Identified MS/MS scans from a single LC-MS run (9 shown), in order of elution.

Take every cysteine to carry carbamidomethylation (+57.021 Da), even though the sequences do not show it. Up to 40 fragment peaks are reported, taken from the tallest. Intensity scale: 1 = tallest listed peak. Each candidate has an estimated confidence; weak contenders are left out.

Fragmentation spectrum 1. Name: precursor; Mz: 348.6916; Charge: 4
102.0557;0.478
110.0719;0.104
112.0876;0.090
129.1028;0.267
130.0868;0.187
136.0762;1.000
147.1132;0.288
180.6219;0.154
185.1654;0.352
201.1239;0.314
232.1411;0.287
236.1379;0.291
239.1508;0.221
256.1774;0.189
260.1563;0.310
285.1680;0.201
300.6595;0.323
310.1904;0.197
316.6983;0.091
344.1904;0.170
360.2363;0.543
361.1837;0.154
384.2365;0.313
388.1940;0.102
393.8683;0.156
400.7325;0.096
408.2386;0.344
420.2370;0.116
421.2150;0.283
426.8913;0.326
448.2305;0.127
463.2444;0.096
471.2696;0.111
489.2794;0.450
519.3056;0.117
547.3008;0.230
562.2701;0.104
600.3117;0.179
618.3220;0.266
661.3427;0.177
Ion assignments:
ion	m/z
y1+	147.1132
y3+	360.2363
y3++	180.6219
y4+	489.2794
y5+	618.3220
y9+++	393.8683
y10+++	426.8913
y1-H2O+	129.1028
y1-NH3+	130.0868
y4-H2O+	471.2696
y4-H2O++	236.1379
y5-H2O+	600.3117
y5-H2O++	300.6595
a2+	185.1654
prec-H2O++++	344.1904
VR internal	256.1774
RQ internal	285.1680
VRQ internal	384.2365
RQY internal	448.2305
VRQY internal	547.3008
immonium E	102.0557
immonium R-NH3	112.0876
immonium Y	136.0762
First choice: LVRQYNEEGRK (confident, 99%)
Backbone bonds with an ion: 6 of 10
Organism: Homo sapiens

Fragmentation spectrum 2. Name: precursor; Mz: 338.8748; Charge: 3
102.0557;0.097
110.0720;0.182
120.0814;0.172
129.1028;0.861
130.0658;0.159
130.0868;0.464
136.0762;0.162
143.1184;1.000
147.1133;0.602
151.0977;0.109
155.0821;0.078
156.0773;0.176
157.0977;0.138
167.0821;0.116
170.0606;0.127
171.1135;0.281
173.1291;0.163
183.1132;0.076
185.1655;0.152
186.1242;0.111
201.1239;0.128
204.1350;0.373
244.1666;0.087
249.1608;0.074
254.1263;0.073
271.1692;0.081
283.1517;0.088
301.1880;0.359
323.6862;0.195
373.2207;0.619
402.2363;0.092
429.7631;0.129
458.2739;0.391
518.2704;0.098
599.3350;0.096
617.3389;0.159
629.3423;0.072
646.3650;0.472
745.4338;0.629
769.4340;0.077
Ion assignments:
ion	m/z
y1+	147.1133
y2+	204.1350
y7+	646.3650
y7++	323.6862
y8+	745.4338
y8++	373.2207
y9++	429.7631
y10++	458.2739
b2+	157.0977
y1-NH3+	130.0868
y2-H2O+	186.1242
y7-NH3+	629.3423
a2+	129.1028
GI-CO internal	143.1184
GI internal	171.1135
First choice: VGIVGRTGAGK (confident, 99%)
Backbone bonds with an ion: 6 of 10

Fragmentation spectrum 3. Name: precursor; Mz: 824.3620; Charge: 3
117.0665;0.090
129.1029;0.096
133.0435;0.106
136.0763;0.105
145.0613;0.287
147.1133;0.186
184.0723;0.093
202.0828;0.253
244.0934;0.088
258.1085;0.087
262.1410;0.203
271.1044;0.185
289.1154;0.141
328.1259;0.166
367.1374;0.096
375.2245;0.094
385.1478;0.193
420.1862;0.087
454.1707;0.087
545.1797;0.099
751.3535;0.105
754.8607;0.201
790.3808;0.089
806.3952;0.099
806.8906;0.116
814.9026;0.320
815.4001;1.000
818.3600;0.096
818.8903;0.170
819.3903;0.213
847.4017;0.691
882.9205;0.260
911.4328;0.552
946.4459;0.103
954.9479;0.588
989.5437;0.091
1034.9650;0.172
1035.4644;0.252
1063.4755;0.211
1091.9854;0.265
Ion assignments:
ion	m/z
y1+	147.1133
y2+	262.1410
y3+	375.2245
y10+	989.5437
y15++	754.8607
y16++	790.3808
y17++	818.8903
y18++	847.4017
y19++	882.9205
y20++	911.4328
y21++	954.9479
y22++	1034.9650
y23++	1063.4755
y24++	1091.9854
b2+	145.0613
b3+	202.0828
b4+	289.1154
y1-H2O+	129.1029
b3-H2O+	184.0723
b4-H2O+	271.1044
b5-H2O+	328.1259
b6-H2O+	385.1478
b7-H2O+	545.1797
a2+	117.0665
prec-H2O+++	818.3600
immonium C(cam)	133.0435
y17++ isotope	819.3903
y22++ isotope	1035.4644
First choice: SGGSGGCSGAGGASNCGTGSGRSGLLDK (confident, 99%)
Backbone bonds with an ion: 16 of 27
Organism: Homo sapiens

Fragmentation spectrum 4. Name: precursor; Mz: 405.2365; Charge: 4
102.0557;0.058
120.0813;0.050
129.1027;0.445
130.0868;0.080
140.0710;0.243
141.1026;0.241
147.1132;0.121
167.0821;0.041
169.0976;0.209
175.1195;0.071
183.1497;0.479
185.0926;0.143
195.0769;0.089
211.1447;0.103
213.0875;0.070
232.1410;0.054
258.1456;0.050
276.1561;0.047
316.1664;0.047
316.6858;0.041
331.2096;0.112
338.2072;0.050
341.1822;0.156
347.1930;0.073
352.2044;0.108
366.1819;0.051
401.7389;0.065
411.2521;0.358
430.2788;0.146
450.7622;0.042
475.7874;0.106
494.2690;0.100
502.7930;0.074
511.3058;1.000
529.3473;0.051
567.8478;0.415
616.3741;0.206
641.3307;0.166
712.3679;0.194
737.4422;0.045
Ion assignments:
ion	m/z
y1+	175.1195
y2+	232.1410
y3+	331.2096
y4+	430.2788
y5+	529.3473
y7+	737.4422
y9++	475.7874
y10++	511.3058
y11++	567.8478
y12++	616.3741
y12+++	411.2521
y10-NH3++	502.7930
b2-H2O+	213.0875
a1+	102.0557
PI-CO internal	183.1497
PI internal	211.1447
TGV internal	258.1456
First choice: ETGVPIAGRHAVVVGR (confident, 99%)
Backbone bonds with an ion: 10 of 15
Organism: Homo sapiens

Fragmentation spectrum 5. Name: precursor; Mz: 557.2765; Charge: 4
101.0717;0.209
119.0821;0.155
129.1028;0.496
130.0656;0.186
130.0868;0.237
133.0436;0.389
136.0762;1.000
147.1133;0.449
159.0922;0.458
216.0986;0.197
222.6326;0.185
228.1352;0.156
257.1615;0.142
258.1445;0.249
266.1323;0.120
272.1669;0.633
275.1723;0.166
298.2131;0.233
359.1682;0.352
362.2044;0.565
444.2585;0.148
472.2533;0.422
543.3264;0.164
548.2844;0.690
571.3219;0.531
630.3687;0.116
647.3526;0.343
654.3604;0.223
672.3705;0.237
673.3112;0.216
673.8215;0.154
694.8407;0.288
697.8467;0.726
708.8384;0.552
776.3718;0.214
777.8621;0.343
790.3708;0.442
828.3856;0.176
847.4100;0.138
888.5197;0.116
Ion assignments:
ion	m/z
y1+	147.1133
y2+	275.1723
y3+	362.2044
y4+	548.2844
y5+	647.3526
y12++	697.8467
y13++	777.8621
y14++	828.3856
b3+	359.1682
b4+	472.2533
b5+	571.3219
b6+	672.3705
b13++	708.8384
b14++	790.3708
y1-H2O+	129.1028
y1-NH3+	130.0868
y2-H2O+	257.1615
y2-NH3+	258.1445
y4-NH3++	266.1323
b6-H2O+	654.3604
a4+	444.2585
a5+	543.3264
SQ internal	216.0986
immonium Q	101.0717
immonium C(cam)	133.0436
immonium Y	136.0762
immonium W	159.0922
First choice: SDRIVTCGADRNAYVWSQK (confident, 99%)
Backbone bonds with an ion: 11 of 18
Organism: Homo sapiens

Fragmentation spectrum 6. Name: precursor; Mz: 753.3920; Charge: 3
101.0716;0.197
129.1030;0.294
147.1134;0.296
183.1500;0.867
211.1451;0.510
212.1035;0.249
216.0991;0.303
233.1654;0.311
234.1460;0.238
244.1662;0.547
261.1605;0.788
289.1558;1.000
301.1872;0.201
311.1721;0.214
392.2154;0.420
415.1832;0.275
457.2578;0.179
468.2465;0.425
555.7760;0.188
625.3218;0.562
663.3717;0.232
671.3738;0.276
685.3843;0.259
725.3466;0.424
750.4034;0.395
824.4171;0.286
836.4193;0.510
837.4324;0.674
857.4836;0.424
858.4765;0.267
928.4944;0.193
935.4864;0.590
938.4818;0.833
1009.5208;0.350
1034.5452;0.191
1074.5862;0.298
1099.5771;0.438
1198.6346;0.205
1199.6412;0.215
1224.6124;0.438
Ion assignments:
ion	m/z
y1+	147.1134
y2+	234.1460
y4+	392.2154
y7+	663.3717
y8+	750.4034
y9+	837.4324
y10+	938.4818
y11+	1009.5208
y13+	1224.6124
b2+	211.1451
b6+	625.3218
b8+	836.4193
b9+	935.4864
y1-H2O+	129.1030
a2+	183.1500
PN internal	212.1035
SQ internal	216.0991
PNV internal	311.1721
PSTE internal	415.1832
immonium Q	101.0716
First choice: PIPSTEPNVVSQATSSTAVSASK (confident, 99%)
Backbone bonds with an ion: 13 of 22
Organism: Homo sapiens

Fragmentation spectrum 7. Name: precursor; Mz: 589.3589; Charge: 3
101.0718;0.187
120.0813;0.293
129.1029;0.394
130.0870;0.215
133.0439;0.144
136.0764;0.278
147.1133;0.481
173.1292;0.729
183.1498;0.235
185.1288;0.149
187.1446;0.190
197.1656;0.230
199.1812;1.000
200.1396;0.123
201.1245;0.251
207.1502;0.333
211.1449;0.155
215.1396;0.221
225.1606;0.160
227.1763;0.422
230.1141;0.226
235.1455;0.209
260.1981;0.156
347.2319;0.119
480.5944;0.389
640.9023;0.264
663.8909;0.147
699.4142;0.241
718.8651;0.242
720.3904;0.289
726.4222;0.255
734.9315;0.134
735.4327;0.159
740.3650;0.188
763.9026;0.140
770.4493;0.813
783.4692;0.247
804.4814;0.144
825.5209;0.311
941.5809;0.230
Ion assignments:
ion	m/z
y1+	147.1133
y2+	260.1981
y3+	347.2319
y8+	941.5809
y12++	663.8909
y13++	699.4142
y14++	734.9315
y15++	770.4493
b2+	227.1763
y1-H2O+	129.1029
y1-NH3+	130.0870
y14-NH3++	726.4222
a2+	199.1812
immonium Q	101.0718
y14++ isotope	735.4327
First choice: LIAAAQSGLPVRIESIK (confident, 99%)
Backbone bonds with an ion: 8 of 16
Organism: Homo sapiens

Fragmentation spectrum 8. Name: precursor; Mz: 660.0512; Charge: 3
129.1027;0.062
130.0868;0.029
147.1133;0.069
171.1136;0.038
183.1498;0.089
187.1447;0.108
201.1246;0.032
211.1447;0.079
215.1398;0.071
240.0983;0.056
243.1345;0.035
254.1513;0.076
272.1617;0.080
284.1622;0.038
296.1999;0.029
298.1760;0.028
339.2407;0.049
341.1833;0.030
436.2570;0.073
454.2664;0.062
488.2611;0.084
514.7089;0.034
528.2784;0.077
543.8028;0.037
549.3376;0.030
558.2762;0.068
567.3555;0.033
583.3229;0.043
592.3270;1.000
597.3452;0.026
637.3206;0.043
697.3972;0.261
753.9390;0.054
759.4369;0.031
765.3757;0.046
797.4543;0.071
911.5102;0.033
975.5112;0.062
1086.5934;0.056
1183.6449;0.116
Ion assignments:
ion	m/z
y1+	147.1133
y10+	1086.5934
y10++	543.8028
y11+	1183.6449
y11++	592.3270
y13++	697.3972
y14++	753.9390
y15++	797.4543
b2+	171.1136
b3+	272.1617
y1-H2O+	129.1027
y1-NH3+	130.0868
y2-NH3+	201.1246
y11-H2O++	583.3229
b3-H2O+	254.1513
b5-H2O+	454.2664
b6-H2O+	567.3555
LP-CO internal	183.1498
TL-CO internal	187.1447
LP internal	211.1447
TL internal	215.1398
SLP internal	298.1760
First choice: LGTLSLPLPPAQTSDRLAK (fairly confident, 90%)
Backbone bonds with an ion: 8 of 18
Organism: Homo sapiens

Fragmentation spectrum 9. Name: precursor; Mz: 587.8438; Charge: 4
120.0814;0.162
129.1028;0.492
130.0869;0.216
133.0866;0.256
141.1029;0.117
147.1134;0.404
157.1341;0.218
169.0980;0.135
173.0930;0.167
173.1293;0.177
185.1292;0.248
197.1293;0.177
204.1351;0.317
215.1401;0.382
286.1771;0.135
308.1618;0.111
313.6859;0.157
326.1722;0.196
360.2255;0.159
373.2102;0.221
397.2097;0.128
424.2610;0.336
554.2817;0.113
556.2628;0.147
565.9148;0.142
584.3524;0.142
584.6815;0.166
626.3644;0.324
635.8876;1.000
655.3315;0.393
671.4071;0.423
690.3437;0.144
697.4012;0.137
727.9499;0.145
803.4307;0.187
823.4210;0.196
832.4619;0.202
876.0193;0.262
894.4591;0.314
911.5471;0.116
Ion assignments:
ion	m/z
y1+	147.1134
y2+	204.1351
y4+	360.2255
y12++	635.8876
y12+++	424.2610
y13++	671.4071
y14++	727.9499
b5+	556.2628
b6+	655.3315
b8+	823.4210
b9+	894.4591
y1-H2O+	129.1028
y1-NH3+	130.0869
y3-NH3+	286.1771
PA-CO internal	141.1029
AI-CO internal	157.1341
PA internal	169.0980
AI internal	185.1292
PV internal	197.1293
PVE-H2O internal	308.1618
PVE internal	326.1722
EVPA internal	397.2097
PVEEV internal	554.2817
immonium F	120.0814
First choice: TPVEEVPAAIAPFQGRVLIGVGK (fairly confident, 90%)
Backbone bonds with an ion: 9 of 22
Organism: Homo sapiens

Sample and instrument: The origin of the sample is Homo sapiens. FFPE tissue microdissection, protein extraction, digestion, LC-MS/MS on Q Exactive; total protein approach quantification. Proteolytic enzyme: trypsin. Dissociation method: HCD.